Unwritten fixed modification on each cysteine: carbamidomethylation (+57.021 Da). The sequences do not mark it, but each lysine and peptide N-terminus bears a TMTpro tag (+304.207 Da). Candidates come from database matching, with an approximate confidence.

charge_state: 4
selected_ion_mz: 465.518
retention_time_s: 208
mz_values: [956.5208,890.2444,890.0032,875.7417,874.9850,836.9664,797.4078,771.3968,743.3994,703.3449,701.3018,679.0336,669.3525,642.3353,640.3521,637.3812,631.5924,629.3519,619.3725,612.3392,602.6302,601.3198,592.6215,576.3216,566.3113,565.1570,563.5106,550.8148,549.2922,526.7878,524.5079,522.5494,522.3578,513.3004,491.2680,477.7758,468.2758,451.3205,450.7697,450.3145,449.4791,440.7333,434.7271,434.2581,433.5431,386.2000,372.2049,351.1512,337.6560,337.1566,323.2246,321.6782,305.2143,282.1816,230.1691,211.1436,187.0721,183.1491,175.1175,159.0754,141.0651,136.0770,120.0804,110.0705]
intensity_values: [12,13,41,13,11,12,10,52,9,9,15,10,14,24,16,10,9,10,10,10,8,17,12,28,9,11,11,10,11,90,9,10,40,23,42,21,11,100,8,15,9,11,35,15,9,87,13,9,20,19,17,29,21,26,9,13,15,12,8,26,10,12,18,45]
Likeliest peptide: EAHEPLAVADAK
Confidence in the match: 99%
Modified residues: only the fixed ones; Calculated mass: 1858.0446 Da; From protein: Nucleolar protein 58 (NOP58, Q9Y2X3); Location: 82-93; Species: Homo sapiens; Order not fixed by the main ion series: A2-H3
Explained peaks:
451.3205,y1
526.7878,b7++
386.2000,b4++
771.3968,b4
110.0705,immonium H
491.2680,b6++
522.3578,y2
434.7271,b5++
321.6782,b3++
576.3216,b8++
159.0754,int(AD-CO)
282.1816,int(PLA)
305.2143,intact tag
434.2581,b1
187.0721,int(AD)
669.3525,b10++
211.1436,int(PL)
183.1491,int(PL-CO)
637.3812,y3
619.3725,y3-H2O
743.3994,a4

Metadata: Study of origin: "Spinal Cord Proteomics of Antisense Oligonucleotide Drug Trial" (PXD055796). Biological source: Homo sapiens. Conditions of this sample: run type: fraction series; material: spinal cord tissue; extract: high-pH reversed-phase peptide fraction; fraction: 56. Proteins were digested with trypsin. Mass spectrometer Orbitrap Astral, fragmentation HCD.